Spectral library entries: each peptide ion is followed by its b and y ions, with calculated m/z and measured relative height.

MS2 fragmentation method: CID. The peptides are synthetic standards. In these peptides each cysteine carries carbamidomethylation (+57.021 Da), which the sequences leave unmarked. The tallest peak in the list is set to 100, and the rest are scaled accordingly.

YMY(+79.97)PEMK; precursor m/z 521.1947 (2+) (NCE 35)
278.15 | 29 [y2]
295.11 | 14 [b2]
407.20 | 2 [y3]
439.66 | 7 [y6^2]
504.25 | 40 [y4]
538.14 | 32 [b3]
747.28 | 100 [y5]
764.24 | 38 [b5]
878.32 | 20 [y6]
895.28 | 6 [b6]

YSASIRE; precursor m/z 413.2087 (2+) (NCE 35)
148.06 | 3 [y1]
251.10 | 45 [b2]
288.16 | 3 [y5^2]
304.16 | 25 [y2]
322.14 | 4 [b3]
331.68 | 1 [y6^2]
339.68 | 5 [b6^2]
504.28 | 31 [y4]
575.31 | 100 [y5]
662.35 | 19 [y6]
678.36 | 7 [b6]

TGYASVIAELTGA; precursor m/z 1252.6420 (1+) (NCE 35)
561.29 | 7 [y6]
579.28 | 3 [b6]
674.37 | 26 [y7]
692.36 | 13 [b7]
763.40 | 13 [b8]
773.44 | 5 [y8]
860.47 | 3 [y9]
892.44 | 39 [b9]
931.51 | 3 [y10]
1005.53 | 84 [b10]
1106.57 | 100 [b11]
1163.59 | 98 [b12]

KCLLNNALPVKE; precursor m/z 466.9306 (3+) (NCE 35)
148.06 | 1 [y1]
236.64 | 13 [y4^2]
276.16 | 11 [y2]
293.18 | 8 [y5^2]
372.20 | 11 [b6^2]
375.22 | 2 [y3]
385.72 | 8 [y7^2]
402.22 | 2 [b3]
407.72 | 100 [b7^2]
442.75 | 2 [y8^2]
472.28 | 92 [y4]
515.30 | 3 [b4]
562.32 | 3 [b10^2]
585.36 | 46 [y5]
626.37 | 5 [b11^2]
629.34 | 2 [b5]
656.40 | 3 [y6]
743.39 | 6 [b6]
814.42 | 24 [b7]
927.51 | 4 [b8]

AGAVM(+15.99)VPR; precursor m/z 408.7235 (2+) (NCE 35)
129.07 | 14 [b2]
175.12 | 42 [y1]
200.10 | 21 [b3]
259.64 | 5 [y4^2]
272.17 | 42 [y2]
299.17 | 23 [b4]
309.18 | 37 [y5^2]
344.69 | 51 [y6^2]
371.24 | 47 [y3]
373.20 | 40 [y7^2]
446.21 | 23 [b5]
518.28 | 100 [y4]
545.28 | 53 [b6]
617.34 | 33 [y5]
642.33 | 12 [b7]
688.38 | 9 [y6]
745.40 | 2 [y7]

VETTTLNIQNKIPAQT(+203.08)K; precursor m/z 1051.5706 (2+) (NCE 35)
451.24 | 1 [y2]
579.30 | 1 [y3]
726.91 | 3 [b13^2]
747.39 | 17 [y5]
785.94 | 4 [y12^2]
826.45 | 1 [b15^2]
836.47 | 22 [y13^2]
860.47 | 5 [y6]
872.47 | 4 [b8]
886.99 | 2 [y14^2]
937.52 | 2 [y15^2]
988.57 | 3 [y7]
1000.53 | 2 [b9]
1002.04 | 6 [y16^2]
1102.61 | 2 [y8]
1114.57 | 1 [b10]
1230.67 | 2 [y9]
1242.67 | 9 [b11]
1343.75 | 1 [y10]
1355.75 | 100 [b12]
1452.81 | 6 [b13]
1457.80 | 3 [y11]
1523.84 | 4 [b14]
1570.88 | 1 [y12]
1651.90 | 7 [b15]

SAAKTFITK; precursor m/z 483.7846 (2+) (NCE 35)
147.11 | 9 [y1]
159.08 | 13 [b2]
230.11 | 16 [b3]
248.16 | 24 [y2]
358.21 | 5 [b4]
360.21 | 3 [b7^2]
361.24 | 9 [y3]
369.23 | 10 [y6^2]
404.75 | 100 [y7^2]
410.73 | 5 [b8^2]
440.27 | 33 [y8^2]
459.26 | 10 [b5]
508.31 | 16 [y4]
606.32 | 9 [b6]
609.36 | 73 [y5]
719.41 | 31 [b7]
737.46 | 27 [y6]
808.49 | 39 [y7]
820.46 | 22 [b8]

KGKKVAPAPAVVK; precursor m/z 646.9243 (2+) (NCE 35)
246.18 | 6 [y2]
314.22 | 9 [b3]
345.25 | 1 [y3]
376.74 | 3 [y8^2]
442.31 | 9 [b4]
474.80 | 7 [b10^2]
490.32 | 16 [y10^2]
513.34 | 18 [y5]
524.34 | 46 [b11^2]
541.38 | 11 [b5]
554.37 | 18 [y11^2]
573.87 | 100 [b12^2]
582.88 | 96 [y12^2]
584.38 | 18 [y6]
612.42 | 25 [b6]
681.43 | 29 [y7]
709.47 | 2 [b7]
752.47 | 45 [y8]
780.51 | 14 [b8]
851.53 | 42 [y9]
948.60 | 6 [b10]
979.63 | 28 [y10]
1047.67 | 24 [b11]
1146.74 | 10 [b12]
1164.75 | 4 [y12]

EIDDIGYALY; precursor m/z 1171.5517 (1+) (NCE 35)
473.19 | 3 [b4]
529.27 | 1 [y4]
586.27 | 7 [b5]
643.29 | 4 [b6]
699.37 | 4 [y6]
806.36 | 22 [b7]
814.40 | 2 [y7]
877.39 | 69 [b8]
929.43 | 3 [y8]
990.48 | 100 [b9]

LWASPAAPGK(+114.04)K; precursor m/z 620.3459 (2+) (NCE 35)
300.17 | 39 [b2]
371.21 | 17 [b3]
389.25 | 2 [y2]
391.73 | 7 [y7^2]
435.25 | 4 [y8^2]
446.27 | 3 [y3]
458.24 | 23 [b4]
470.76 | 9 [y9^2]
543.32 | 52 [y4]
547.29 | 2 [b10^2]
555.29 | 9 [b5]
563.80 | 22 [y10^2]
614.36 | 4 [y5]
626.33 | 1 [b6]
685.40 | 6 [y6]
697.37 | 21 [b7]
782.45 | 100 [y7]
794.42 | 1 [b8]
851.44 | 3 [b9]
869.48 | 44 [y8]
940.52 | 59 [y9]
1093.58 | 8 [b10]

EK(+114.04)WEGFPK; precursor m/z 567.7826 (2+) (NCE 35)
244.17 | 5 [y2]
372.19 | 2 [b2]
382.19 | 1 [y6^2]
391.23 | 3 [y3]
448.26 | 3 [y4]
494.73 | 1 [b7^2]
503.26 | 2 [y7^2]
558.27 | 100 [b3]
577.30 | 3 [y5]
744.33 | 51 [b5]
763.38 | 6 [y6]
891.40 | 11 [b6]
988.45 | 3 [b7]
1005.52 | 2 [y7]

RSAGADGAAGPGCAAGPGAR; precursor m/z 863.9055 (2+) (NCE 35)
443.24 | 2 [b5]
457.25 | 2 [y5]
528.29 | 3 [y6]
558.26 | 83 [b6]
664.29 | 2 [b16^2]
686.32 | 4 [b8]
742.34 | 2 [y18^2]
757.36 | 4 [b9]
759.36 | 2 [y8]
785.85 | 2 [y19^2]
814.38 | 7 [b10]
816.38 | 9 [y9]
913.43 | 5 [y10]
970.45 | 4 [y11]
1041.49 | 2 [y12]
1169.55 | 100 [y14]
1270.56 | 3 [b15]
1327.58 | 4 [b16]
1483.67 | 2 [y18]
1552.69 | 2 [b19]
1570.70 | 2 [y19]

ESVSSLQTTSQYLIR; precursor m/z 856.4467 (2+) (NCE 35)
288.20 | 21 [y2]
316.15 | 2 [b3]
401.29 | 19 [y3]
490.21 | 6 [b5]
491.27 | 2 [y8^2]
555.30 | 6 [y9^2]
564.35 | 60 [y4]
603.30 | 15 [b6]
611.84 | 4 [y10^2]
655.36 | 4 [y11^2]
692.41 | 20 [y5]
698.88 | 19 [y12^2]
731.36 | 20 [b7]
748.41 | 27 [y13^2]
779.44 | 62 [y6]
791.93 | 13 [y14^2]
832.40 | 23 [b8]
880.49 | 64 [y7]
933.45 | 8 [b9]
981.54 | 86 [y8]
1020.48 | 1 [b10]
1109.59 | 100 [y9]
1148.54 | 12 [b11]
1222.68 | 20 [y10]
1309.71 | 19 [y11]
1311.61 | 14 [b12]
1396.74 | 15 [y12]
1424.69 | 16 [b13]
1495.81 | 1 [y13]
1537.77 | 22 [b14]

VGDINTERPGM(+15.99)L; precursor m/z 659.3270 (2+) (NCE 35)
272.12 | 25 [b3]
279.14 | 6 [y2]
336.16 | 3 [y3]
385.21 | 14 [b4]
433.21 | 98 [y4]
467.23 | 2 [y8^2]
499.25 | 14 [b5]
523.77 | 6 [y9^2]
581.28 | 4 [y10^2]
589.31 | 49 [y5]
593.78 | 43 [b11^2]
600.30 | 12 [b6]
609.79 | 7 [y11^2]
718.36 | 39 [y6]
729.34 | 11 [b7]
819.40 | 38 [y7]
885.44 | 100 [b8]
933.45 | 78 [y8]
1039.52 | 2 [b10]
1046.53 | 6 [y9]
1161.56 | 2 [y10]
1218.58 | 2 [y11]